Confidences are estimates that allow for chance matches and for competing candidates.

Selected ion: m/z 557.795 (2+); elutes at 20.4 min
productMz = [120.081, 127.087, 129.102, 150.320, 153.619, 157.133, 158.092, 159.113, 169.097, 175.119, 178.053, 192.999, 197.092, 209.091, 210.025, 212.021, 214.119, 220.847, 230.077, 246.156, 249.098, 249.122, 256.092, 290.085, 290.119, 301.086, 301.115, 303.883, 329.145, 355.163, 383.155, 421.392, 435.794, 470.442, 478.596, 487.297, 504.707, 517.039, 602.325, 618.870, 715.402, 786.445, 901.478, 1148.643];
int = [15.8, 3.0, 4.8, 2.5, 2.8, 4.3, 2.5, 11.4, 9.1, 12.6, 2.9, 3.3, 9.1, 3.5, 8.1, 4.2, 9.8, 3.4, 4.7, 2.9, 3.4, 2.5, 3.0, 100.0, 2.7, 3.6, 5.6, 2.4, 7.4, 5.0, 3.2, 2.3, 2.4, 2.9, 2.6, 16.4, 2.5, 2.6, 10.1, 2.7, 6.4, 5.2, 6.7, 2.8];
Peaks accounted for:
- 175.12: y(1) +R
- 246.16: y(2) +A
- 487.30: y(4) +LQ
- 602.33: y(5) +D
- 715.40: y(6) +L
- 786.45: y(7) +A
- 901.48: y(8) +D
- 214.12: b(2) +VN
- 329.15: b(3) +D
- 158.09: y(1)-NH3
- 197.09: b(2)-NH3
- 383.16: b(4)-NH3
- 301.12: internal NDA
Possible identities:
- VNDALDLQAR (very strong, 99%)
Monoisotopic mass: 1113.5778 Da
Explained intensity: 30%
Bonds covered: 7 of 9
Neutral mass: 1113.575 Da
Order not fixed by the main ion series: V1-N2, L7-Q8

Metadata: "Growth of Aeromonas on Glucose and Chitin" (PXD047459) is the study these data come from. Species in the dataset: Aeromonas bestiarum and Aeromonas rivuli. The sample: strain: DSM 13956; material: culture supernatant (secretome); medium: M9 minimal medium with amorphous chitin 0.5 g/L. Proteolytic enzyme: trypsin. MS/MS on Q Exactive HF, fragmentation by HCD.